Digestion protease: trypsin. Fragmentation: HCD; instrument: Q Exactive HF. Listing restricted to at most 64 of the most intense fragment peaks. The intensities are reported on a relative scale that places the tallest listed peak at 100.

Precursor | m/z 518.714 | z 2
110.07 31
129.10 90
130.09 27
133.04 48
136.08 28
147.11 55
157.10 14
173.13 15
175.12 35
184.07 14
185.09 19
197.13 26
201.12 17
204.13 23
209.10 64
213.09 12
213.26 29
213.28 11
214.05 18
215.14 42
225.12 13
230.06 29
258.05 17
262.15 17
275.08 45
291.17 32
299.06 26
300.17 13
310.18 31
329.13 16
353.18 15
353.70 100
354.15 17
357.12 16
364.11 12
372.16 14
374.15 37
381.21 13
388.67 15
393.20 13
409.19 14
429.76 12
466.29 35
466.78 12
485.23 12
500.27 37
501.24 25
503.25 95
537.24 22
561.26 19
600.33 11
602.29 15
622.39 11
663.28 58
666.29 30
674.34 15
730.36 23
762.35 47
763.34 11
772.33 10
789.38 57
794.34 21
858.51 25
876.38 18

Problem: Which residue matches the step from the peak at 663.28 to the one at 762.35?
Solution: The residue mass of valine (V) is 99.07, which matches the gap of 99.07.

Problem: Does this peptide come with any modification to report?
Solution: Yes, carbamidomethylation on C1 and carbamidomethylation on C4.

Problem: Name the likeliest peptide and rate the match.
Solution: C(+57.02)NVC(+57.02)PDGSK (very strong)

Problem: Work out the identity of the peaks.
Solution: y1-H2O+ = 129.10, y1-NH3+ = 130.09, a1+ = 133.04, y1+ = 147.11, b2-NH3+ = 258.05, b2+ = 275.08, y3+ = 291.17, b3-NH3+ = 357.12, b3+ = 374.15, y5-H2O+ = 485.23, y5+ = 503.25, y6+ = 663.28, y7+ = 762.35

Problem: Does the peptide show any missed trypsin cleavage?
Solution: None.

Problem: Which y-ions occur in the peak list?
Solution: y1, y3, y5, y6 and y7.

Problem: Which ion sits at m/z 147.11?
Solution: m/z 147.11 = y1+; the last residue (K), charge 1+.